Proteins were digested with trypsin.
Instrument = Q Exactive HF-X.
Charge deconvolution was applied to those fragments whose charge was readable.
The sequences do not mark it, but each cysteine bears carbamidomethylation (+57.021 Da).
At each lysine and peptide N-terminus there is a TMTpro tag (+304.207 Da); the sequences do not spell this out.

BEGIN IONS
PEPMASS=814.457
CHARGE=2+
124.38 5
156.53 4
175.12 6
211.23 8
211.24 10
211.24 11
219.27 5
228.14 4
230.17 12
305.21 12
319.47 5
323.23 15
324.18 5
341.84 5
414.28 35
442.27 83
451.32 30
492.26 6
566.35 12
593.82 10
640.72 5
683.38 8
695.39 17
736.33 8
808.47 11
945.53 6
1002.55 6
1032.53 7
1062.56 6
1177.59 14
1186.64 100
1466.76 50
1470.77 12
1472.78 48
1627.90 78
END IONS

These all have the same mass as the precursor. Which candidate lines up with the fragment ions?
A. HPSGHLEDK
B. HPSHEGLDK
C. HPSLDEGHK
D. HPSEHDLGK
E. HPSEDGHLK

Answer: A

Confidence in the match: 99%
Peak assignments: 451.32 is y1, 566.35 is y2, 695.39 is y3, 808.47 is y4, 945.53 is y5, 1002.55 is y6, 1186.64 is y8, 593.82 is y8++, 442.27 is b1, 683.38 is b4, 1062.56 is b7, 1177.59 is b8, 414.28 is a1, 1627.90 is precursor, 492.26 is int(PSGHL), 305.21 is tag ion